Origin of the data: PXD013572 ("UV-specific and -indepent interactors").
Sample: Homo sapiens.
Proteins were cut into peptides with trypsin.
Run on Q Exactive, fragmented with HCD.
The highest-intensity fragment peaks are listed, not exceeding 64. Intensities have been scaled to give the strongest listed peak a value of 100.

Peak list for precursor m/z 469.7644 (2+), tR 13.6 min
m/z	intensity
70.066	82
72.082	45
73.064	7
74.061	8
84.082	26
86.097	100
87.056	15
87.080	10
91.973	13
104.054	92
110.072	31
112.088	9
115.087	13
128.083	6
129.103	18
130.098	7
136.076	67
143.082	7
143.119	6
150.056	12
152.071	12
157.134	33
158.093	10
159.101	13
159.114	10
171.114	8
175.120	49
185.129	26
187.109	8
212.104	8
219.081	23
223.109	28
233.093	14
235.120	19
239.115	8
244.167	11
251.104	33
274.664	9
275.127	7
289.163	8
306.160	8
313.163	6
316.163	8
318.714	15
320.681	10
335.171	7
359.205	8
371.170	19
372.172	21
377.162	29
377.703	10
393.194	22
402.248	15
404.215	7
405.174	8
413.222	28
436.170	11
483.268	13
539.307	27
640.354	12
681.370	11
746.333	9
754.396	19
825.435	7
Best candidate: IANTHLNR 99%
Elemental formula: C39H67N15O12; Theoretical neutral mass: 937.5094 Da; Precursor mass error: +5.2 ppm; Cleavages seen: 7 of 7; Protein: Kinesin-like protein KIF23 (KIF23, Q02241); Position in protein: 289-296; Order taken from the database: none
Marked peaks: y1 (175.120), y2 (289.163), y3 (402.248), y4 (539.307), y5 (640.354), y5(2+) (320.681), y6 (754.396), y6(2+) (377.703), y7 (825.435), y7(2+) (413.222), b2 (185.129), y1-17 (158.093), y7-18(2+) (404.215), a2 (157.134), imm(T) (74.061), imm(L/I) (86.097), imm(N) (87.056), imm(H) (110.072), imm(R-17) (112.088)